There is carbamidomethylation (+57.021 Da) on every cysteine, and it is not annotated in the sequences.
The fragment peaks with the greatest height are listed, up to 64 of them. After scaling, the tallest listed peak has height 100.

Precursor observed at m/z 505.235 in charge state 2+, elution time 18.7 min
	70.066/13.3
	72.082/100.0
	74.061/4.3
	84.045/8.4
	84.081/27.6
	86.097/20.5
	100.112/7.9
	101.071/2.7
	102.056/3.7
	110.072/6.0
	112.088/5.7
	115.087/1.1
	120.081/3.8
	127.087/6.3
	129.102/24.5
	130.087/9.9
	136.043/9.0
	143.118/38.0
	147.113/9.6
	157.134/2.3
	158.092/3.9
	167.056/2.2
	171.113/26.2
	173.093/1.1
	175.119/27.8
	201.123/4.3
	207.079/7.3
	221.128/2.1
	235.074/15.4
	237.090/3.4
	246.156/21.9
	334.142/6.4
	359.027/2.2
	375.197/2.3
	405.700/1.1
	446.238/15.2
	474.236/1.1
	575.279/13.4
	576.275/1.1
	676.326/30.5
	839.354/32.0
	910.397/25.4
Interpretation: VAM[+31.9898]TEAEAR (very likely)
Backbone bonds with an ion: 8 of 8
Observed mass: 1008.455 Da
Fragment matches: {"175.119": "y1", "246.156": "y2", "375.197": "y3", "446.238": "y4", "575.279": "y5", "676.326": "y6", "839.354": "y7", "910.397": "y8", "171.113": "b2", "334.142": "b3", "158.092": "y1-NH3", "143.118": "a2", "207.079": "internal-AM[+31.9898]-CO", "235.074": "internal-AM[+31.9898]", "72.082": "imm(V)", "74.061": "imm(T)", "84.045": "imm(E-H2O)", "102.056": "imm(E)", "112.088": "imm(R-NH3)"}

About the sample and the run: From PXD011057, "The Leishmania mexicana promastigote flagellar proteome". Taxonomy: Leishmania mexicana MHOM/GT/2001/U1103. Conditions of this sample: run type: fraction series; time: promastigote stage; material: deflagellated cell bodies; extract: detergent-soluble (1% octylglucoside supernatant); fraction: gel slice 3. Protease: trypsin. For these measurements the instrument was Q Exactive.